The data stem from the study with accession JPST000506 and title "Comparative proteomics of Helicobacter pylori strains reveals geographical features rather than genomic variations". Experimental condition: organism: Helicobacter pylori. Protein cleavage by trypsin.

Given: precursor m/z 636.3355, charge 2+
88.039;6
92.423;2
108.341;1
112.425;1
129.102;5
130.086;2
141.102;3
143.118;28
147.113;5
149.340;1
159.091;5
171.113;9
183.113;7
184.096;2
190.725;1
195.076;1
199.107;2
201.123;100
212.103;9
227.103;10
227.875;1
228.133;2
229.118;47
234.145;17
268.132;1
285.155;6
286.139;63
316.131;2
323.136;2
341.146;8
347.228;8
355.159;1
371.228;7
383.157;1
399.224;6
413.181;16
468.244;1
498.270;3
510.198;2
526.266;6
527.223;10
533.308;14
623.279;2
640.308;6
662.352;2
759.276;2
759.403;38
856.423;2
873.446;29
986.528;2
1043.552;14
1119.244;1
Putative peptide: DLGINPEWISK, probability 0.99
Precursor error: +0.5 ppm; Matched intensity: 92%; Cleavages seen: 9 of 10; Residues the ladder does not order: D1-L2
Peak labels:
mz,ion
147.113,y1
234.145,y2
347.228,y3
533.308,y4
662.352,y5
759.403,y6
873.446,y7
986.528,y8
1043.552,y9
229.118,b2
286.139,b3
399.224,b4
129.102,y1-H2O
130.086,y1-NH3
856.423,y7-NH3
268.132,b3-H2O
88.039,a1
201.123,a2
371.228,a4
143.118,internal-LG-CO
171.113,internal-LG
199.107,internal-PE-CO
212.103,internal-NP
227.103,internal-PE
228.133,internal-IN
285.155,internal-GIN
316.131,internal-EW
323.136,internal-NPE-H2O
341.146,internal-NPE
413.181,internal-PEW
526.266,internal-PEWI
527.223,internal-NPEW
159.091,immonium W